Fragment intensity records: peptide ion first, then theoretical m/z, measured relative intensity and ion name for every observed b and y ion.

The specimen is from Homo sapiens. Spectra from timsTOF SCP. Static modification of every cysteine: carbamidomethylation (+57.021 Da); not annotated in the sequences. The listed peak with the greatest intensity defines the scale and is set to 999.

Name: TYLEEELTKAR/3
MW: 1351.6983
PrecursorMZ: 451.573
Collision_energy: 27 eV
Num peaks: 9
246.156 548 y2
374.251 468 y3
423.738 610 y7++
475.299 999 y4
488.259 689 y8++
544.801 681 y9++
588.383 778 y5
717.425 230 y6
846.468 557 y7

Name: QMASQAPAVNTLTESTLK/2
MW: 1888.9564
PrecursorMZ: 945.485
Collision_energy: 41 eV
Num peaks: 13
260.106 328 b2
331.143 899 b3
418.175 614 b4
448.277 300 y4
546.234 642 b5
577.319 671 y5
617.271 999 b6
678.367 642 y6
791.451 457 y7
1105.610 157 y10
1176.647 328 y11
1273.700 271 y12
1344.737 128 y13

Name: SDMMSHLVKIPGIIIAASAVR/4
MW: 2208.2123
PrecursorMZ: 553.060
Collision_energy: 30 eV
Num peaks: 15
287.669 205 y6++
334.107 422 b3
345.224 174 y3
432.257 565 y4
503.294 844 y5
574.331 999 y6
648.826 397 b12++
687.415 323 y7
689.238 223 b6
705.368 416 b13++
761.910 434 b14++
800.499 285 y8
802.322 422 b7
901.391 242 b8
970.604 199 y10

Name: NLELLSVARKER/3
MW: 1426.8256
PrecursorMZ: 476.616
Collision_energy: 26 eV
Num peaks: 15
228.134 47 b2
304.162 233 y2
330.201 559 y5++
357.177 388 b3
379.735 611 y6++
423.251 347 y7++
432.257 295 y3
479.793 777 y8++
536.335 683 y9++
600.857 999 y10++
627.364 114 b11++
657.399 445 y11++
659.395 124 y5
769.445 124 b7
958.579 228 y8